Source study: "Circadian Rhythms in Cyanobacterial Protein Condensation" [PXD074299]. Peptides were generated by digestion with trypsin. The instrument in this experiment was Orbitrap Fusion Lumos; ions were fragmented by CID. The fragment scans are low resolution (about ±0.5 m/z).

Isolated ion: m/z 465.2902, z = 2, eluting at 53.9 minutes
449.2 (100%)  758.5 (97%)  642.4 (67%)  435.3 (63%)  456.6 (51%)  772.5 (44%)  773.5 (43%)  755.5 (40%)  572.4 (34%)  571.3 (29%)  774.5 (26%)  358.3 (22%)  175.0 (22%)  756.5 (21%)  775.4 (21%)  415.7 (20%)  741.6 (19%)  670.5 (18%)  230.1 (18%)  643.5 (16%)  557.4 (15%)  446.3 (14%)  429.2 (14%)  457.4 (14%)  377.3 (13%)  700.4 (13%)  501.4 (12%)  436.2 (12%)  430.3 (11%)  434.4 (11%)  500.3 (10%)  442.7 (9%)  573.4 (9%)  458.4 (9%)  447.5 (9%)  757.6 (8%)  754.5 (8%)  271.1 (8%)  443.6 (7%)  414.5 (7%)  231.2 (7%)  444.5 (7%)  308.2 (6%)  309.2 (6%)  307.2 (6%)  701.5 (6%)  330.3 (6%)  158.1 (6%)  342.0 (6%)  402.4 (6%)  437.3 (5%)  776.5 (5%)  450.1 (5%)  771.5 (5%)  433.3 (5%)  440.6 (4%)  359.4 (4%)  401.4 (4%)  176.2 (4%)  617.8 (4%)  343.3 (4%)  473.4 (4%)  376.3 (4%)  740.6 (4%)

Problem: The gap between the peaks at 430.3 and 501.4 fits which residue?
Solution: The residue mass of alanine (A) is 71.0, which matches the gap of 71.1.

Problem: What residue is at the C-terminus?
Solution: R, that is, arginine.

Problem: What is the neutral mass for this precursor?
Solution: Neutral mass: 928.566 Da; formula: (m/z − 1.00728) × 2.

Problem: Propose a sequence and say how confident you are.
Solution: (+229.16)-QAAAALR
P(correct): 0.99

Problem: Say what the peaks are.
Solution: 175.0 is y1, 430.3 is y4, 501.4 is y5, 572.4 is y6, 358.3 is b1, 429.2 is b2, 500.3 is b3, 571.3 is b4, 642.4 is b5, 755.5 is b6, 158.1 is y1-NH3, 330.3 is a1, 401.4 is a2, 456.6 is precursor-H2O++, 573.4 is y6 iso1, 643.5 is b5 iso1, 756.5 is b6 iso1

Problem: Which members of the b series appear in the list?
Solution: b1, b2, b3, b4, b5 and b6.

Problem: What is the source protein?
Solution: TPR repeat (Synpcc7942_1006, Q31PI3), residues 351 to 357 (not unique: other genes encoding it, 1).

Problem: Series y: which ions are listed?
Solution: y1, y4, y5 and y6.

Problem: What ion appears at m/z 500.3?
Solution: That's b3 at m/z 500.3, in other words the first 3 residues (QAA), charge 1+.